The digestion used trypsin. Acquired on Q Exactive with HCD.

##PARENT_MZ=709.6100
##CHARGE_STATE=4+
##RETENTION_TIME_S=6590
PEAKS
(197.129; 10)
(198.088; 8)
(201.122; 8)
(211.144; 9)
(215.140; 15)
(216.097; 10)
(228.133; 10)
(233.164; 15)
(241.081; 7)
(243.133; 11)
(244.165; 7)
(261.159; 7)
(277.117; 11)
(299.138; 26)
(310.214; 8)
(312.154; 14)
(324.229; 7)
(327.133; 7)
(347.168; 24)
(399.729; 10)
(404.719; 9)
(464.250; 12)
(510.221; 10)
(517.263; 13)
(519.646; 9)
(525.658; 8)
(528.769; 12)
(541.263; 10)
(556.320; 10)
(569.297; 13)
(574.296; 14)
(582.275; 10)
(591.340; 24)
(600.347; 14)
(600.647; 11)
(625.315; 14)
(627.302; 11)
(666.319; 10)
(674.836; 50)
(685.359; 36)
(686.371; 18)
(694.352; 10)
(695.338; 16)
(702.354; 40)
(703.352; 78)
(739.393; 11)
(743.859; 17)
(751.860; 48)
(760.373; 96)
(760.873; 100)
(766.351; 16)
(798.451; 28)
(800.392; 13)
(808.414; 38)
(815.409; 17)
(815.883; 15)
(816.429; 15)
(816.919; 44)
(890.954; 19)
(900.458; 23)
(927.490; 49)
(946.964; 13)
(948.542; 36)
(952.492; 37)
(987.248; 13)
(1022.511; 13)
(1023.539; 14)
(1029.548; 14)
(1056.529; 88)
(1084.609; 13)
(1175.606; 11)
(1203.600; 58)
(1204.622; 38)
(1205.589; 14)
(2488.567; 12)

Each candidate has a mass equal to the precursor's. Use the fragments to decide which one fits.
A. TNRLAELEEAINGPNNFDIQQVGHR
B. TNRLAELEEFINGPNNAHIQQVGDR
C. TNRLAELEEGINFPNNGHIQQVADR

B, TNRLAELEEFINGPNNAHIQQVGDR.

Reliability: 0.99
Labelled peaks: {"760.873": "y14²⁺ iso1", "760.373": "y14²⁺", "1056.529": "b9", "703.352": "y13²⁺", "1203.600": "b10", "674.836": "y12²⁺", "927.490": "b8", "751.860": "y14-NH3²⁺", "816.919": "y15²⁺", "702.354": "y6", "808.414": "y15-NH3²⁺", "952.492": "y8", "685.359": "b6", "798.451": "b7", "347.168": "y3", "233.164": "int FI-CO", "215.140": "int EL-CO", "574.296": "y5", "1023.539": "y9", "569.297": "y10²⁺", "464.250": "b8²⁺", "528.769": "b9²⁺", "1175.606": "a10", "277.117": "int EF", "243.133": "int EL", "694.352": "y13-H2O²⁺", "216.097": "b2", "666.319": "y12-NH3²⁺", "399.729": "b7²⁺", "556.320": "b5", "228.133": "int IN", "198.088": "b2-H2O", "261.159": "int FI"}